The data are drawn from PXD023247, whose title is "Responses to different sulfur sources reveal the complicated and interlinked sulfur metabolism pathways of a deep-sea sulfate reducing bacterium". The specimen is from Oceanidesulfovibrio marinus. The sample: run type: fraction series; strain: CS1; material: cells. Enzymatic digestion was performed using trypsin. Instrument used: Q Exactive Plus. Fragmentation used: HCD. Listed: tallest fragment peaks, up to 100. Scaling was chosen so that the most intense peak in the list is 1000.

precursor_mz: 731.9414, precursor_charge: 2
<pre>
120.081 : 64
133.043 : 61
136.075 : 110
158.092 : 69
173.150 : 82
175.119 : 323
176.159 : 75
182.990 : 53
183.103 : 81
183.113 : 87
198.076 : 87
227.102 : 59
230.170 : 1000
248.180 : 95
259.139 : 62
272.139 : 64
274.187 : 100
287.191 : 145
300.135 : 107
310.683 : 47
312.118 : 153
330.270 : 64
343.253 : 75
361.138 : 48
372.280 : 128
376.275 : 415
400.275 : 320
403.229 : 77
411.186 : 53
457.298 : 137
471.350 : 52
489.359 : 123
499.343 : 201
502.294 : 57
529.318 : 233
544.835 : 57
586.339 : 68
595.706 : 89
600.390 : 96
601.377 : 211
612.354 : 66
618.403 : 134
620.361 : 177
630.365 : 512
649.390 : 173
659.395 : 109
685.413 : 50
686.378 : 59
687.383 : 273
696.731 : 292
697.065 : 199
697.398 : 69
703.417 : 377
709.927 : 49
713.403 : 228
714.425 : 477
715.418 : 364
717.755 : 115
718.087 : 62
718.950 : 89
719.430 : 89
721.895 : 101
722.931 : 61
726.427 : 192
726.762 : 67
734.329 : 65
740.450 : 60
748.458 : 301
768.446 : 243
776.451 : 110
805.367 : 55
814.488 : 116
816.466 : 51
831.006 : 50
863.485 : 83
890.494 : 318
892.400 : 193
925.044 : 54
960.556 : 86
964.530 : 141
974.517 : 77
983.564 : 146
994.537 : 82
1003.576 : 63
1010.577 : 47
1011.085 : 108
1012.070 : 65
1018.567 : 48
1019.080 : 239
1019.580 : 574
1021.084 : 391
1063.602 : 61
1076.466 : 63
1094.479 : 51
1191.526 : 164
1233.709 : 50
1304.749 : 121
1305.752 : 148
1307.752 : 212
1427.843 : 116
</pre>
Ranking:
1) (+229.16)-GLVTDVC(+57.02)LK(+229.16) (0.99)
Modifications: a TMT 6/10/11-plex tag on the N-terminus, carbamidomethylation on C7 and a TMT 6/10/11-plex tag on K9; Elemental formula: C59[13C]8H117N13[15N]2O18S; Calculated monoisotopic mass: 1461.8631 Da; Precursor error: +3.5 ppm; Matched intensity: 27%; Backbone bonds with an ion: 8 of 8; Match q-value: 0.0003; Species: Oceanidesulfovibrio marinus; Measured neutral mass: 1461.868 Da
What each peak is:
- 376.275: y1
- 489.359: y2
- 649.390: y3
- 748.458: y4
- 863.485: y5
- 964.530: y6
- 1063.602: y7
- 287.191: b1
- 400.275: b2
- 499.343: b3
- 600.390: b4
- 715.418: b5
- 814.488: b6
- 974.517: b7
- 372.280: a2
- 471.350: a3
- 722.931: precursor-H2O++
- 133.043: imm. C(cam)
- 230.170: cleaved tag